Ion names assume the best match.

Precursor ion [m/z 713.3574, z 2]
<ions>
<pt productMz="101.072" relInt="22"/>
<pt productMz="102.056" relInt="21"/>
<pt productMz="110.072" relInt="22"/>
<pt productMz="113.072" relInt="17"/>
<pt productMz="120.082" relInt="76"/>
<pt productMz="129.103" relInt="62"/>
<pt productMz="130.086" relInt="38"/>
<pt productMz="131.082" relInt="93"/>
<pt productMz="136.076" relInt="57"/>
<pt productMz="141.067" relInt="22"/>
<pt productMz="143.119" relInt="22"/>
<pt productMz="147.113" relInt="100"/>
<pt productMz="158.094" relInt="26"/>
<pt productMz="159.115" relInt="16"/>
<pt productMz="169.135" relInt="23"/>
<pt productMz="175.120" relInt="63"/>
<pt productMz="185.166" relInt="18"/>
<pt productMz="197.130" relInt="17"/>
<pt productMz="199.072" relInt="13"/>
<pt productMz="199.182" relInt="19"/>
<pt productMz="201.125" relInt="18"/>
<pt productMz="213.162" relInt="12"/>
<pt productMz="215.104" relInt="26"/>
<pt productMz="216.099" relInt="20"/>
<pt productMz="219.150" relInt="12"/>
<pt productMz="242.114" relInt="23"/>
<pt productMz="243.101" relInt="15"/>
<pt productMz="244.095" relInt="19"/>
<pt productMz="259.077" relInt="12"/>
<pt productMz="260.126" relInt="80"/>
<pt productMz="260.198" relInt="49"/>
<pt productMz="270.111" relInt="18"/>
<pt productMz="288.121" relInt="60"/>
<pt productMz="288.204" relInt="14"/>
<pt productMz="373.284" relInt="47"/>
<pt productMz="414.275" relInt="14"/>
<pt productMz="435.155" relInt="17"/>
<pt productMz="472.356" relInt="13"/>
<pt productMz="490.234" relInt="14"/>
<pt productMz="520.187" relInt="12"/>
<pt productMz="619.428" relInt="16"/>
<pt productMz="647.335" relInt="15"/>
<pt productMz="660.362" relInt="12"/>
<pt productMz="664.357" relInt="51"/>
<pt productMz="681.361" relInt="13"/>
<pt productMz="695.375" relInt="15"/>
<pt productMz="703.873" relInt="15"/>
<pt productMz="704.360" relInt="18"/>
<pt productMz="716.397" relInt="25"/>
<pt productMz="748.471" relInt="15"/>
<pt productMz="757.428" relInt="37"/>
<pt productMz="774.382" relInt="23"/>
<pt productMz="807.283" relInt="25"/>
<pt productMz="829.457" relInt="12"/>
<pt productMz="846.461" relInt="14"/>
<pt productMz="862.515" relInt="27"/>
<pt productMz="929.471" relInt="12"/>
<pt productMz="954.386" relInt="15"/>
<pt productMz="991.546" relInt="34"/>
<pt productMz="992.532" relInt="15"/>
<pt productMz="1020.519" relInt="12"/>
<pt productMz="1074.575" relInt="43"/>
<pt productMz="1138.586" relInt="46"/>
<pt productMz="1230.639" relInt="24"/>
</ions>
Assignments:
mz,ion
147.113,y1
260.198,y2
373.284,y3
472.356,y4
619.428,y5
748.471,y6
862.515,y7
991.546,y8
1138.586,y9
288.121,b2
435.155,b3
807.283,b6
129.103,y1-H2O
130.086,y1-NH3
270.111,b2-H2O
131.082,a1
260.126,a2
704.360,p-H2O 2+
185.166,internal VL-CO
213.162,internal VL
216.099,internal EN-CO
244.095,internal EN
490.234,internal NEFV
102.056,imm. E
120.082,imm. F
Potential peptides:
1. (+57.02)-TEM(+15.99)ENEFVLIK (confidence 0.50)
2. TE(+57.02)M(+15.99)ENEFVLIK (confidence 0.20)
Measured neutral mass: 1424.700 Da

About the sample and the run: The biological material was derived from Homo sapiens. Sample conditions: material: kidney biopsy, formalin-fixed paraffin-embedded; clinical group: focal segmental glomerulosclerosis (children). For digestion, trypsin was used. Instrument = Q Exactive HF; fragmentation = HCD.